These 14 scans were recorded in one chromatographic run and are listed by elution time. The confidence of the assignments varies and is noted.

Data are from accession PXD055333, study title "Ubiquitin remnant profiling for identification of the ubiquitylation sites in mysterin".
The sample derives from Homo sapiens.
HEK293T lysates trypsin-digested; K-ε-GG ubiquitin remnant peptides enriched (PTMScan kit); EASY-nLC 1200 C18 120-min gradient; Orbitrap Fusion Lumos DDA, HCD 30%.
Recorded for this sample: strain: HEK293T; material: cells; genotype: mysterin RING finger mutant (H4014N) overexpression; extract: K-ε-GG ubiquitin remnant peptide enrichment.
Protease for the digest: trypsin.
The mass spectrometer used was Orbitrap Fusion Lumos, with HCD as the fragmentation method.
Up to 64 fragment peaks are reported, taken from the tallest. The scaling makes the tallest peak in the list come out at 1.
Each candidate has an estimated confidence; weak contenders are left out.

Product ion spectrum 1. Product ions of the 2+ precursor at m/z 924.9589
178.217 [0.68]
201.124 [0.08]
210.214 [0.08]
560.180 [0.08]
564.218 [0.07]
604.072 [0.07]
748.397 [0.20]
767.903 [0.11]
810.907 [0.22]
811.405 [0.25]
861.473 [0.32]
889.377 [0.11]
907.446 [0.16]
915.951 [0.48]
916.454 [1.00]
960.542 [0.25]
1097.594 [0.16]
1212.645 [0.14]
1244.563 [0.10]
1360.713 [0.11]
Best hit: EVSSSFDHVIK(gg)ETTR (probable)
Calculated mass: 1847.9014 Da
Error: +1.0 ppm
Backbone bonds with an ion: 6 of 14
Taxon: Homo sapiens
Precursor neutral mass: 1847.903 Da
Stretches of unproven order: E1-V2, S3-F6, K11-R15
Labelled peaks: {"748.397": "y5", "861.473": "y6", "960.542": "y7", "1097.594": "y8", "1212.645": "y9", "810.907": "y13++", "889.377": "b8", "201.124": "a2", "915.951": "precursor-H2O++", "916.454": "precursor-NH3++", "811.405": "y13++ M+1"}

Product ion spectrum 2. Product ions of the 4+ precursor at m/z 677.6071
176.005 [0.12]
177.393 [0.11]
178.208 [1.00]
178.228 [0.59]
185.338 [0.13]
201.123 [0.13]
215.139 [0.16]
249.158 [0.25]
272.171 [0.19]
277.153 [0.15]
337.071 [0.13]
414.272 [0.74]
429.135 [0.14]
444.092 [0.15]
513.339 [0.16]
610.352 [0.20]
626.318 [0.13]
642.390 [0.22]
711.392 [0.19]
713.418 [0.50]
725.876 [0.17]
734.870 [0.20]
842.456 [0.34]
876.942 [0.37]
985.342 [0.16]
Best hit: LYAVHQEGNK(gg)NVGLDIEAEVPAVK (probable)
Calculated mass: 2706.3977 Da
Error: +0.6 ppm
Backbone bonds with an ion: 7 of 23
Taxon: Homo sapiens
Precursor neutral mass: 2706.399 Da
Stretches of unproven order: L1-Y2, A3-D15, P21-K24
Labelled peaks: {"414.272": "y4", "513.339": "y5", "642.390": "y6", "713.418": "y7", "842.456": "y8", "277.153": "b2", "876.942": "b15++", "249.158": "a2"}

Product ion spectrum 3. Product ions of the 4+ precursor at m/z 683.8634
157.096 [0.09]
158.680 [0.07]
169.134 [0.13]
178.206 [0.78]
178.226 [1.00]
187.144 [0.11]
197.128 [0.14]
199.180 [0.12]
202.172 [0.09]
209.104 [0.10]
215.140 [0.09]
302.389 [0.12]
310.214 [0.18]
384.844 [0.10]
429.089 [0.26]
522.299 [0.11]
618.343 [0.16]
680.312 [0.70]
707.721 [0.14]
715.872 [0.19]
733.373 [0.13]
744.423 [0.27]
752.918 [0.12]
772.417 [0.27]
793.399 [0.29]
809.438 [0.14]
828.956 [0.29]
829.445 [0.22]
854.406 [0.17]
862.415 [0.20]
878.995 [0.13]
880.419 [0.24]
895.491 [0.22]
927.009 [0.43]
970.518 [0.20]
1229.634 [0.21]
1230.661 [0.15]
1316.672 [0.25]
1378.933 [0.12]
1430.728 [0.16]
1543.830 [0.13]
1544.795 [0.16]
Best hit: AHQGTGAGISPVILNSGEGK(gg)EVDILR (probable)
Calculated mass: 2731.4253 Da
Error: -0.3 ppm
Backbone bonds with an ion: 11 of 25
Taxon: Homo sapiens
Precursor neutral mass: 2731.424 Da
Stretches of unproven order: A1-H2, Q3-G8, P11-V12, G17-E18, G19-K20, E21-R26
Labelled peaks: {"744.423": "y6", "522.299": "y8++", "1229.634": "y10", "1316.672": "y11", "1430.728": "y12", "715.872": "y12++", "1543.830": "y13", "772.417": "y13++", "828.956": "y14++", "927.009": "y16++", "618.343": "y16+++", "970.518": "y17++", "209.104": "b2", "680.312": "b8", "793.399": "b9", "880.419": "b10", "862.415": "b10-H2O", "169.134": "int. PV-CO", "197.128": "int. PV", "310.214": "int. PVI"}

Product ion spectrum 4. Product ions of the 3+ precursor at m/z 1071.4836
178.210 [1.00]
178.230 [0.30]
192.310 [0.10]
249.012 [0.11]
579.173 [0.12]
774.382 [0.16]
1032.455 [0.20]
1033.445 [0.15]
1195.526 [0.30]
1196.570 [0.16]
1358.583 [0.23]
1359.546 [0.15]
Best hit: KEDALLYQSK(gg)GYNDDYYEESYFTTR (uncertain); else K(gg)EDALLYQSKGYNDDYYEESYFTTR (outside chance)
Too few site-determining ions to place the modification firmly.
Precursor neutral mass: 3211.429 Da
Labelled peaks (top candidate): {"774.382": "y6", "1032.455": "y8", "1195.526": "y9", "1358.583": "y10"}

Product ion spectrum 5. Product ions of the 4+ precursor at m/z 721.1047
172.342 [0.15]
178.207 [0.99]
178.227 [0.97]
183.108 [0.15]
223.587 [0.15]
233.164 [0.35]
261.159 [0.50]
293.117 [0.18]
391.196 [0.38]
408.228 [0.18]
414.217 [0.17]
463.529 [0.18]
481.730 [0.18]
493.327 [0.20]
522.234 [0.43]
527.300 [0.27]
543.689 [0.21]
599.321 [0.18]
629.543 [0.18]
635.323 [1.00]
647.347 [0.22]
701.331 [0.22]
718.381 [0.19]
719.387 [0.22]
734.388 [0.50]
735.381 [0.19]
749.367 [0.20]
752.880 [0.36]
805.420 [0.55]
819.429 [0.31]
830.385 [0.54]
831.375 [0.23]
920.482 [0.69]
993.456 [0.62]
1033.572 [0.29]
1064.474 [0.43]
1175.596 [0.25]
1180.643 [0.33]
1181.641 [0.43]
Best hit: LHYIMGDYAEALSNQQK(gg)AVLMSER (probable)
Calculated mass: 2880.3898 Da
Error: -0.1 ppm
Backbone bonds with an ion: 11 of 23
Taxon: Homo sapiens
Precursor neutral mass: 2880.390 Da
Stretches of unproven order: L1-Y3, M5-D7, E10-L12, S13-K17, S22-R24
Labelled peaks: {"391.196": "y3", "522.234": "y4", "635.323": "y5", "734.388": "y6", "805.420": "y7", "752.880": "y12++", "414.217": "b3", "527.300": "b4", "830.385": "b7", "993.456": "b8", "1064.474": "b9"}

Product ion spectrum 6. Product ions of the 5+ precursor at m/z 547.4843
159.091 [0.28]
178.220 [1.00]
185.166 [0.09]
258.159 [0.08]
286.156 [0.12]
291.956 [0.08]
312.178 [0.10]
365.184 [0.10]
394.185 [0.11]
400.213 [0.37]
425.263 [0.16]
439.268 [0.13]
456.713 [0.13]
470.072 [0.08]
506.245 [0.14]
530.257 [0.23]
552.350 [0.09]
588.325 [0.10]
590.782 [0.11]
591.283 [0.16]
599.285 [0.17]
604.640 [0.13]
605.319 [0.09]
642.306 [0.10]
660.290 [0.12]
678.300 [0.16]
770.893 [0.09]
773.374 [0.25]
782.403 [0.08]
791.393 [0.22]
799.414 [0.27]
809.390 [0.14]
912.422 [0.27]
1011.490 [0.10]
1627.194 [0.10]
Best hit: EWAHATIIPK(gg)VLAMSGDPNYLHR (probable)
Calculated mass: 2732.3857 Da
Error: -0.2 ppm
Backbone bonds with an ion: 6 of 22
Taxon: Homo sapiens
Precursor neutral mass: 2732.385 Da
Stretches of unproven order: E1-I7, P9-D17, P18-N19, H22-R23
Labelled peaks: {"312.178": "y2", "425.263": "y3", "588.325": "y4", "799.414": "y6", "400.213": "y6++", "604.640": "y15+++", "809.390": "b7", "286.156": "y4-NH3++", "782.403": "y6-NH3", "678.300": "b6-H2O", "791.393": "b7-H2O", "439.268": "int. PK(gg)V", "552.350": "int. IPK(gg)V", "159.091": "immonium W"}

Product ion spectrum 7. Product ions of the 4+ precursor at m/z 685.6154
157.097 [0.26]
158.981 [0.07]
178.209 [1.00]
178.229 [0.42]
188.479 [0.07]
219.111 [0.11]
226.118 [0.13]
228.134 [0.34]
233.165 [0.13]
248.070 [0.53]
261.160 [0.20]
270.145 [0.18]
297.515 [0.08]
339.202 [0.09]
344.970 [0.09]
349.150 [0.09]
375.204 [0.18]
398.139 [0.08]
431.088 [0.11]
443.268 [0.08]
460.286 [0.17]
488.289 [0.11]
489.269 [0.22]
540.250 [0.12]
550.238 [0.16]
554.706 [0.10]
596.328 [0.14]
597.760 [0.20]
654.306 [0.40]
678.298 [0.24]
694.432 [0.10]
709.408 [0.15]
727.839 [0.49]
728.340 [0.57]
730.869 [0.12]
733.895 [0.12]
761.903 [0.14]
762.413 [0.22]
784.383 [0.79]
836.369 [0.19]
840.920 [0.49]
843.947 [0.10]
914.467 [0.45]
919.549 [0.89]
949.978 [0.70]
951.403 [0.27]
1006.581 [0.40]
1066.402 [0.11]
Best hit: SC(cam)LPQIK(gg)LYGPTNFSPIINHVAR (probable)
Calculated mass: 2738.4326 Da
Error: -0.1 ppm
Backbone bonds with an ion: 7 of 22
Taxon: Homo sapiens
Precursor neutral mass: 2738.432 Da
Stretches of unproven order: S1-C2, L3-Y9, P11-F14, P16-I17, N19-R23
Labelled peaks: {"596.328": "y5", "709.408": "y6", "919.549": "y8", "1006.581": "y9", "489.269": "y13+++", "761.903": "y14++", "248.070": "b2", "339.202": "int. LPQ", "349.150": "int. NFS"}

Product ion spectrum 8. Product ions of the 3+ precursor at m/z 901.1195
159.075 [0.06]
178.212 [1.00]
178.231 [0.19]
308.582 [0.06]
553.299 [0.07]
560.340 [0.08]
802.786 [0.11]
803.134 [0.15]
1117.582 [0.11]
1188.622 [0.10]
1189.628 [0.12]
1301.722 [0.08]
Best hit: GEENLMDAQVK(gg)AIADTGANVVVTGGK (uncertain)
Precursor neutral mass: 2700.337 Da
Labelled peaks: {"560.340": "y6", "1117.582": "y12", "1188.622": "y13", "1301.722": "y14", "159.075": "a2", "1189.628": "y13 M+1"}

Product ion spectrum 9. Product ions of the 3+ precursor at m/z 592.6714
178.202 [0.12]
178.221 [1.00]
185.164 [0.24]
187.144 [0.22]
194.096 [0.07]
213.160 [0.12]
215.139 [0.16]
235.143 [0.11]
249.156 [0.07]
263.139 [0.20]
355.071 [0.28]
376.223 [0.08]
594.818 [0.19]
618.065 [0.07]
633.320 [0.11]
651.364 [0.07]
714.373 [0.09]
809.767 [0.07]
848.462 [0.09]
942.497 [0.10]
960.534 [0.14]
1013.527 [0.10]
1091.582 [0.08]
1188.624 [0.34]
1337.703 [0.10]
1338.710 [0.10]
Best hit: VIYVLPMLTIK(gg)EDK (probable); else VIYVLPMLTIKEDK(gg) (outside chance)
Too few site-determining ions to place the modification firmly.
Calculated mass: 1774.9903 Da
Error: +1.2 ppm
Backbone bonds with an ion: 7 of 13
Taxon: Homo sapiens
Precursor neutral mass: 1774.992 Da
Stretches of unproven order: V1-I2, L8-I10, K11-K14
Labelled peaks (top candidate): {"633.320": "y4", "960.534": "y7", "1091.582": "y8", "1188.624": "y9", "594.818": "y9++", "651.364": "y10++", "213.160": "b2", "376.223": "b3", "185.164": "a2"}

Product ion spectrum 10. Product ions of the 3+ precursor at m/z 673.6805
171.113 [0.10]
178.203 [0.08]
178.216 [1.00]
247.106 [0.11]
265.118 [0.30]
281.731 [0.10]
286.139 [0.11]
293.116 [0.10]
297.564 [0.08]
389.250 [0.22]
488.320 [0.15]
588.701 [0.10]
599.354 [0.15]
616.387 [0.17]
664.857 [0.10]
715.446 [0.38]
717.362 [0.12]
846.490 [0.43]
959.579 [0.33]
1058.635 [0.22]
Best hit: EYFSTFGEVLMVQVK(gg)K (secure)
Calculated mass: 2018.0183 Da
Error: +0.7 ppm
Backbone bonds with an ion: 8 of 15
Taxon: Homo sapiens
Precursor neutral mass: 2018.020 Da
Stretches of unproven order: E1-Y2, F3-E8, K15-K16
Labelled peaks: {"389.250": "y2", "488.320": "y3", "616.387": "y4", "715.446": "y5", "846.490": "y6", "959.579": "y7", "1058.635": "y8", "293.116": "b2", "599.354": "y4-NH3", "265.118": "a2", "286.139": "int. GEV"}

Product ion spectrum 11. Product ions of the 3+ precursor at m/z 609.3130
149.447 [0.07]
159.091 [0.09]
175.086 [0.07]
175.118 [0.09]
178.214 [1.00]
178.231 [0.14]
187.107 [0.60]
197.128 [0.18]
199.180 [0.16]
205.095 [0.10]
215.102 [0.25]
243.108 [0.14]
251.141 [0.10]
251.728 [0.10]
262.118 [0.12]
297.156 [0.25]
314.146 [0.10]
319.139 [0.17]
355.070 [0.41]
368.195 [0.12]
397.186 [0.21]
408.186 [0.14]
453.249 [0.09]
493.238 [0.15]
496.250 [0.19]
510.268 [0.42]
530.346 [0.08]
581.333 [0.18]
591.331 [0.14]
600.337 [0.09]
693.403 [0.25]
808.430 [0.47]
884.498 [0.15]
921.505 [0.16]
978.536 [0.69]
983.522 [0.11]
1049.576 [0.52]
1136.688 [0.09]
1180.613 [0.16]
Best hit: DVIGFNMAGLDYLK(gg)R (secure)
Calculated mass: 1824.9193 Da
Error: -1.1 ppm
Backbone bonds with an ion: 8 of 14
Taxon: Homo sapiens
Precursor neutral mass: 1824.917 Da
Stretches of unproven order: D1-V2, I3-N6, Y12-K14
Labelled peaks: {"175.118": "y1", "693.403": "y4", "808.430": "y5", "921.505": "y6", "978.536": "y7", "1049.576": "y8", "1180.613": "y9", "215.102": "b2", "187.107": "a2", "319.139": "int. GFN"}

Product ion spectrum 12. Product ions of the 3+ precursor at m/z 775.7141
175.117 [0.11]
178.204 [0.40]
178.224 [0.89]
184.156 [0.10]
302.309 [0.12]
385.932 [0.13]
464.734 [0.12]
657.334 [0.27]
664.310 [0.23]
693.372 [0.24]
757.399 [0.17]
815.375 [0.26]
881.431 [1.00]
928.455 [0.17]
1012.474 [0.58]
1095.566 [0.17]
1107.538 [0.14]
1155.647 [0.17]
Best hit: VPSTETEALASNLMGMFEK(gg)R (probable)
Calculated mass: 2324.1141 Da
Error: +2.8 ppm
Backbone bonds with an ion: 6 of 19
Taxon: Homo sapiens
Precursor neutral mass: 2324.120 Da
Stretches of unproven order: V1-A8, A10-L13, G15-M16, F17-K19
Labelled peaks: {"175.117": "y1", "693.372": "y4", "881.431": "y6", "1012.474": "y7", "815.375": "b8", "928.455": "b9", "1107.538": "y8-H2O"}

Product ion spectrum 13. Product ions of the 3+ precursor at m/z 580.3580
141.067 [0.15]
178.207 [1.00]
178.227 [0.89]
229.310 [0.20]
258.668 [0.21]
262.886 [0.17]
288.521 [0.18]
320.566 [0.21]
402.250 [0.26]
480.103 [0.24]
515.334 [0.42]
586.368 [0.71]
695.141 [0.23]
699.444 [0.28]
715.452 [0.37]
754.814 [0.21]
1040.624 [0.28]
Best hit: FLK(gg)LVPDLLAIVQR (probable)
Calculated mass: 1738.0505 Da
Error: +0.9 ppm
Backbone bonds with an ion: 5 of 13
Taxon: Homo sapiens
Precursor neutral mass: 1738.052 Da
Stretches of unproven order: F1-V5, P6-L8, V12-R14
Labelled peaks: {"402.250": "y3", "515.334": "y4", "586.368": "y5", "699.444": "y6", "715.452": "b5", "1040.624": "b8"}

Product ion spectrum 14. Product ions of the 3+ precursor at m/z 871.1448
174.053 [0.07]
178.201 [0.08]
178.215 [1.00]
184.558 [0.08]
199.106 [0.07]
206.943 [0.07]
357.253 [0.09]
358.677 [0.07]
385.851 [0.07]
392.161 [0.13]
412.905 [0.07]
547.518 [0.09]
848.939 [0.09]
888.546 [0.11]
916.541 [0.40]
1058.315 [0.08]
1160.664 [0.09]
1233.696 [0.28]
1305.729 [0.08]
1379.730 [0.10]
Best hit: LFRPAAFLPFM(ox)APTVFLSMTPLK (uncertain)
Precursor neutral mass: 2610.413 Da
Labelled peaks: {"357.253": "y3", "1233.696": "y11", "916.541": "b8", "1160.664": "b10", "888.546": "a8", "392.161": "int. PFM(ox)"}